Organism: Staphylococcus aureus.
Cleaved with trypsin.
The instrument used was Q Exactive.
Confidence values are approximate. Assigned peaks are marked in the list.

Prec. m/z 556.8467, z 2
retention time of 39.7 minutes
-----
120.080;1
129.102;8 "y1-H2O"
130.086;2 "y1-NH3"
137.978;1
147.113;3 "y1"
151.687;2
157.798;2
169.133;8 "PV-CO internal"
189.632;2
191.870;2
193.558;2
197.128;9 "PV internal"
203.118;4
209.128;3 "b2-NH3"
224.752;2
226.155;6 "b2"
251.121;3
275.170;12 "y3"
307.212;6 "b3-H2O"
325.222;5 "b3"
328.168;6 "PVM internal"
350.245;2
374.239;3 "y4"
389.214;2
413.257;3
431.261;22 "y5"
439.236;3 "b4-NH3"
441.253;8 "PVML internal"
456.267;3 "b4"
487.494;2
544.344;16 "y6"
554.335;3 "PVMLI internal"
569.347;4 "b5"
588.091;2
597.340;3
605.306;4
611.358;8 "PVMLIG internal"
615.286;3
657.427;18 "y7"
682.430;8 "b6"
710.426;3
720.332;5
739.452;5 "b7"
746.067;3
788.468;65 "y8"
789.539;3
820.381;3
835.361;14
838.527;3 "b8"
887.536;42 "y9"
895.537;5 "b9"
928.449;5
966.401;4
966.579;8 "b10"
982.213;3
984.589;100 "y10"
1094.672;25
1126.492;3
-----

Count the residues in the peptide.
The peptide has 11 residues.

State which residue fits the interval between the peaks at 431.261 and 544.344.
The residue mass of leucine or isoleucine (L/I) is 113.084, which matches the gap of 113.083.

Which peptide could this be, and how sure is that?
KPVMLIGVGAK 99%